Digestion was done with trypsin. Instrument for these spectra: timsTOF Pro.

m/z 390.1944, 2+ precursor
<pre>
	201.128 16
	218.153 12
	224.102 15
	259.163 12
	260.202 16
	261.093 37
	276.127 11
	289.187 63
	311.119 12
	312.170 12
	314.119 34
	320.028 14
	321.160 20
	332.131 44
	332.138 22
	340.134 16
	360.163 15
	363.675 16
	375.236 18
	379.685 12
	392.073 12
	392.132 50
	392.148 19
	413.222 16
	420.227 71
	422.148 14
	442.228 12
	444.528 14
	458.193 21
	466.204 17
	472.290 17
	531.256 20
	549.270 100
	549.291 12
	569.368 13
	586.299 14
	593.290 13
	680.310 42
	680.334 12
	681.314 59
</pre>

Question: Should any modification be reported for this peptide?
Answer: None.

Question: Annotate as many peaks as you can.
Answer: 218.153 [y2 +AK], 289.187 [y3 +A], 420.227 [y4 +M], 549.270 [y5 +E], 680.310 [y6 +M], 531.256 [y5-H2O], 392.132 [internal MEM]

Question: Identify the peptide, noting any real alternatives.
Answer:
1) VMEMAAK (0.99)

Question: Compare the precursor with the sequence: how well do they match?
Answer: Taking 390.1931 as the calculated m/z, the error equals +3.2 ppm.

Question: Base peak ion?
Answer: m/z 549.270 is labelled y5, which refers to the last 5 residues (EMAAK), charge 1+.

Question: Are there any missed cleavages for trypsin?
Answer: None were missed.